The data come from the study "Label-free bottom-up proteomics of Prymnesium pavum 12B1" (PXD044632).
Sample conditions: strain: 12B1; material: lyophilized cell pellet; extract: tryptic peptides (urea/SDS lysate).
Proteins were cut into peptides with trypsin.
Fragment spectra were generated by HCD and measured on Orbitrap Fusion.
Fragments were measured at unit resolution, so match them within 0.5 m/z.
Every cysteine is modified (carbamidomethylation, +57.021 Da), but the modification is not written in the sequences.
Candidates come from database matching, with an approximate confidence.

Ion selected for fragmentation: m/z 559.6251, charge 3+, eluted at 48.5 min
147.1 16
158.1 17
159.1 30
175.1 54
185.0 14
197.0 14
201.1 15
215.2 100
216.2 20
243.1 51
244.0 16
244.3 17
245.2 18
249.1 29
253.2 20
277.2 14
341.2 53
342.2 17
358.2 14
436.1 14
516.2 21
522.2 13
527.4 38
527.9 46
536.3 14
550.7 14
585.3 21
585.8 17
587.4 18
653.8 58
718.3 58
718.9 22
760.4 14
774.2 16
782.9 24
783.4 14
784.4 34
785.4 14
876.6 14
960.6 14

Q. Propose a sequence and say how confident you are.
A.
1) LEEHDLRPAEALQR [very high]

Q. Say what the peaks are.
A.
158.1	y1-NH3
175.1	y1
215.2	a2
243.1	b2
436.1	y11+++
522.2	y13+++ or b9-H2O++
527.4	y9++
585.3	y10++
653.8	y11++
718.3	y12++
784.4	y7
785.4	y7 iso1